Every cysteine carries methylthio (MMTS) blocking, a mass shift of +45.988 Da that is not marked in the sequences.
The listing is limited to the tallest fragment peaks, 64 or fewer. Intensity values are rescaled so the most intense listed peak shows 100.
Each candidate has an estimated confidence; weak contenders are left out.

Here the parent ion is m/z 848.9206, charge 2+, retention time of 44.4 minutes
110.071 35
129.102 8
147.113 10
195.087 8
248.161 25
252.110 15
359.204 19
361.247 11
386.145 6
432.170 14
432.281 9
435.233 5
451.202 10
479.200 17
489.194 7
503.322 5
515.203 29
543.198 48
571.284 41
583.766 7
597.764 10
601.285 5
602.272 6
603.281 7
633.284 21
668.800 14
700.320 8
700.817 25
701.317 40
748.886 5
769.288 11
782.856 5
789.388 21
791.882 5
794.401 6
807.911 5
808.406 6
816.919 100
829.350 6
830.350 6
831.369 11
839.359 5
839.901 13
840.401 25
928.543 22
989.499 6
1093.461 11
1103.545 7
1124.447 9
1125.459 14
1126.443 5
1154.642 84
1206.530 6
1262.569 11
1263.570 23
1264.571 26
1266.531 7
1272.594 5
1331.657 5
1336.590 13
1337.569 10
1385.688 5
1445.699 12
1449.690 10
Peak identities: 147.113 -> y1; 248.161 -> y2; 361.247 -> y3; 432.281 -> y4; 503.322 -> y5; 928.543 -> y10; 1154.642 -> y12; 543.198 -> b5; 769.288 -> b7; 597.764 -> b12^2; 633.284 -> b13^2; 1336.590 -> b14; 668.800 -> b14^2; 1449.690 -> b15; 129.102 -> y1-H2O; 479.200 -> b5-CH4SO; 1272.594 -> b14-CH4SO; 1385.688 -> b15-CH4SO; 515.203 -> a5; 816.919 -> precursor-CH4SO^2; 840.401 -> precursor-NH3^2; 110.071 -> Imm-H
Call: SNM[Oxidation]GHPEPASGLAALTK - fairly high, 90%
Calculated mass: 1695.8250 Da
Mass error: +1.0 ppm
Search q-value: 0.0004
From protein: Fatty acid synthase (Fasn, P12785)
Position in protein: 327-343
Observed mass: 1695.827 Da
Stretches of unproven order: S1-H5, P6-E7, P8-L12

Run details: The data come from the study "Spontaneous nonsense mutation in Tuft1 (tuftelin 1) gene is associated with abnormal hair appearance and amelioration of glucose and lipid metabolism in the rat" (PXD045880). The biological material was derived from Rattus norvegicus. The study asks how a spontaneous nonsense mutation in the Tuft1 gene, found in the BXH6 recombinant inbred rat strain, affects glucose and lipid metabolism. Liver proteomes of four wild-type and four Tuft1 mutant BXH6 rats were compared by label-free DDA proteomics. Experimental condition: strain: BXH6 recombinant inbred; material: liver; genotype: wild type. The digest was prepared with trypsin. Mass spectrometer: Orbitrap Exploris 480. Fragmentation method: HCD.